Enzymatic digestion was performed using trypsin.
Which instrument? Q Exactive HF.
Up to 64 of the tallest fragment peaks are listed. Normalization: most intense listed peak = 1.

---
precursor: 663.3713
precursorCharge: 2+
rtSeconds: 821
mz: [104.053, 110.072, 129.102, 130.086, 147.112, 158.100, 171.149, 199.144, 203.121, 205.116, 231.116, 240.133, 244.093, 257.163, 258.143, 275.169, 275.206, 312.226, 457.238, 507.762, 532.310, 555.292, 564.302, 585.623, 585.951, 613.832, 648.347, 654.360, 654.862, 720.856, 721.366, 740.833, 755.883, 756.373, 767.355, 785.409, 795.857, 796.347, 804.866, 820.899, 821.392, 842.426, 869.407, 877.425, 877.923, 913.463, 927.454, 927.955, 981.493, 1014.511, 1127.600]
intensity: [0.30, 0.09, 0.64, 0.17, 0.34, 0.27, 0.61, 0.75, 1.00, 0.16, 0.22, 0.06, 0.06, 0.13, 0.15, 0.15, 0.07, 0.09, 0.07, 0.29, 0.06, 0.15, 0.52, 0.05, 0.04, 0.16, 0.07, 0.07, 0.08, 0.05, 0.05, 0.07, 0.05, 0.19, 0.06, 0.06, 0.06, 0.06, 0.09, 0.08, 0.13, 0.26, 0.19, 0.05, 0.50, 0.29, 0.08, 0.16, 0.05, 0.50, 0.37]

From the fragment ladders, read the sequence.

Precursor m/z 663.3713 at 2+ works out to 1324.728 Da neutral mass.

In the y series, reading runs from the C-terminus and begins at water plus a proton (19.018):
y1 147.112: +128.094 = K
y2 275.206: +128.094 = K
y? 648.347: +373.141 = an unresolved gap
y? 785.409: +137.062 = H
y? 842.426: +57.017 = G
y? 913.463: +71.037 = A
y? 1014.511: +101.048 = T
y? 1127.600: +113.089 = L/I
The whole peptide (MH+) lies 198.14 above the last y ion, matching a gap consistent with V + V

Starting from a proton (1.007), the b series reads from the N-terminus:
b2 199.144: +198.137 = a gap consistent with V + V
b3 312.226: +113.082 = L/I

Partial sequence: {198.137}LTAGH{373.141}KK. L = Leu or Ile.

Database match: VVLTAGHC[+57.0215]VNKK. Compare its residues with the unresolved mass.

VV weighs 198.137, for the gap of 198.137.
C[+57.0215]VN weighs 373.142, for the gap of 373.141.
Calculated mass 1324.729 Da; observed 1324.728 Da.

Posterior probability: 99%
Fragment ions: 147.112 y_1; 275.206 y_2; 648.347 y_5; 785.409 y_6; 842.426 y_7; 913.463 y_8; 457.238 y_8++; 1014.511 y_9; 507.762 y_9++; 1127.600 y_10; 564.302 y_10++; 613.832 y_11++; 199.144 b_2; 312.226 b_3; 129.102 y_1-H2O; 130.086 y_1-NH3; 555.292 y_10-H2O++; 171.149 a_2; 654.360 precursor-H2O++; 654.862 precursor-NH3++; 110.072 immonium H